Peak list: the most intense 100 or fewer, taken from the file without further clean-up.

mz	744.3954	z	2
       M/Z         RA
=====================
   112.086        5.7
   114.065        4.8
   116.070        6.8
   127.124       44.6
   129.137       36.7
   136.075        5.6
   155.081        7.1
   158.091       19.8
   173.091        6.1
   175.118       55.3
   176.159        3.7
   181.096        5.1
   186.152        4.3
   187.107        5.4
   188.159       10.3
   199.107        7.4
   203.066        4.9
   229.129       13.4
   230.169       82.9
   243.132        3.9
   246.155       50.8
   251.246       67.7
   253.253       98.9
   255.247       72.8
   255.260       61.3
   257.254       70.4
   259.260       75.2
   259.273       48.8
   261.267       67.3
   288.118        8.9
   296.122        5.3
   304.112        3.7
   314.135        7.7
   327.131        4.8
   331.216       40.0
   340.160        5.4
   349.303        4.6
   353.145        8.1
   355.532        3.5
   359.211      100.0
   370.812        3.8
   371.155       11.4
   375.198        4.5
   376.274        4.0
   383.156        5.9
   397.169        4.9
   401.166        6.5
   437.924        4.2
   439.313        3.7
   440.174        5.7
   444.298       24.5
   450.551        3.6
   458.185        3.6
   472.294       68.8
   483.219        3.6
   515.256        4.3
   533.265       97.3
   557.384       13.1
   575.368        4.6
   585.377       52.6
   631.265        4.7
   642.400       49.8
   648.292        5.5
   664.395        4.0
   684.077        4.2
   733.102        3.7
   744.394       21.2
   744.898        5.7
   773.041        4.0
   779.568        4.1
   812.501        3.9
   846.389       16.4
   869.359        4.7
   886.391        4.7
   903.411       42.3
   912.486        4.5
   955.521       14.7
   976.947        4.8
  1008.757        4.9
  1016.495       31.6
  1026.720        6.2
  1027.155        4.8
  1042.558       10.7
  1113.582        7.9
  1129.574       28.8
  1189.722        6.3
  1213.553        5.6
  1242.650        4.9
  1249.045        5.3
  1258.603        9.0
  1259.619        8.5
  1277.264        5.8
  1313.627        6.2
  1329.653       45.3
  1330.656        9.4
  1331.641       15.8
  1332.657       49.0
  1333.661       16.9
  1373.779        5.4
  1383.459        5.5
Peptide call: [TMT6plex]-ELLGPTDSAEAR (confidence 0.99)
Formula: C60[13C]4H107N16[15N]O23 | Monoisotopic mass: 1486.7830 Da | Precursor mass error: -4.6 ppm | Intensity explained: 52% | Bond coverage: 10 of 11 | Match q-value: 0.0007 | From protein: Nucleoside-diphosphate kinase (MGAL_10B068071, A0A8B6C6M3) | Position in protein: 175-186 | Organism: Mytilus galloprovincialis | Measured neutral mass: 1486.776 Da
Ion assignments: y1 = 175.118, y2 = 246.155, y3 = 375.198, y5 = 533.265, y6 = 648.292, y8 = 846.389, y9 = 903.411, y10 = 1016.495, y11 = 1129.574, b1 = 359.211, b2 = 472.294, b3 = 585.377, b4 = 642.400, b7 = 955.521, b8 = 1042.558, b9 = 1113.582, y1-NH3 = 158.091, y2-NH3 = 229.129, y5-H2O = 515.256, y6-NH3 = 631.265, y9-NH3 = 886.391, a1 = 331.216, a2 = 444.298, a3 = 557.384, parent²⁺ = 744.394, int. GP = 155.081, int. PT-H2O = 181.096, int. PT = 199.107, int. DS = 203.066, int. SAE = 288.118, int. PTD-H2O = 296.122, int. TDS = 304.112, int. PTD = 314.135, int. GPTD = 371.155, int. PTDS = 401.166, Imm-R-NH3 = 112.086, tag ion = 230.169, tag reporter = 127.124, tag reporter = 129.137, parent²⁺ 13C = 744.898

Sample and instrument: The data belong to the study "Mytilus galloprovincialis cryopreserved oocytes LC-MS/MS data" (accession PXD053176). Species of origin: Mytilus galloprovincialis. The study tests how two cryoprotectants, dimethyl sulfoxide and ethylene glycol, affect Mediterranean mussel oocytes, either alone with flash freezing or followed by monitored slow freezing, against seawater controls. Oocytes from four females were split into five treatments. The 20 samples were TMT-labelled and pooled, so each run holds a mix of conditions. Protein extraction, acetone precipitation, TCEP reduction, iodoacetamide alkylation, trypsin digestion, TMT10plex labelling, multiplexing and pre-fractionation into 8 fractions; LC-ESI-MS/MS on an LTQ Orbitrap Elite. Proteins were subjected to digestion with trypsin. Data acquired on LTQ Orbitrap Elite.